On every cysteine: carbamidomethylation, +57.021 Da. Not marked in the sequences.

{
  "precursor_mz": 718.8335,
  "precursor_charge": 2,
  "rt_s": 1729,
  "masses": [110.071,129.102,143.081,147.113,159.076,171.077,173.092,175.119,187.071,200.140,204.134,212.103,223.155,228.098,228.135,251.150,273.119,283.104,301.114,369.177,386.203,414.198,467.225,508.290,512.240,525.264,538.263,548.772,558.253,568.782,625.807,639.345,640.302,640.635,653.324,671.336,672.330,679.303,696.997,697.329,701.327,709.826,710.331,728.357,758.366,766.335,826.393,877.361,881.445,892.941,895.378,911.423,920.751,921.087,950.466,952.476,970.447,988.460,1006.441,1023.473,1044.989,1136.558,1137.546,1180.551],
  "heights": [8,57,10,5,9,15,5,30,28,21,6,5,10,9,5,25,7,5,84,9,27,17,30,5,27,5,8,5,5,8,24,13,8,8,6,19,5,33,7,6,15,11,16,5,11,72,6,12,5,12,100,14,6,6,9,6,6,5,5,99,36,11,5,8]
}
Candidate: GENIKESPDYER (confidence 99%)
Elemental formula: C60H93N17O24; Share of listed intensity explained: 67%; Source protein: Aldehyde dehydrogenase family 3 member A2 (ALDH3A2, P51648); Location: 270-281; Neutral mass: 1435.652 Da
Peak annotations:
mz,ion
175.119,y1
467.225,y3
679.303,y5
766.335,y6
895.378,y7
1023.473,y8
512.240,y8(2+)
1136.558,y9
568.782,y9(2+)
625.807,y10(2+)
187.071,b2
301.114,b3
414.198,b4
671.336,b6
758.366,b7
970.447,b9
877.361,y7-H2O
1006.441,y8-NH3
283.104,b3-H2O
525.264,b5-NH3
653.324,b6-H2O
558.253,b10-H2O(2+)
159.076,a2
273.119,a3
386.203,a4
709.826,precursor-H2O(2+)
200.140,internal-NI-CO
228.135,internal-NI
710.331,precursor-H2O(2+) 13C

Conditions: The sample under study is from Homo sapiens. The sample: material: lung tissue; clinical group: lung adenocarcinoma tumor; method: nanoLC-MS/MS, Q Exactive Plus, data-dependent, label-free. Fragmentation: HCD.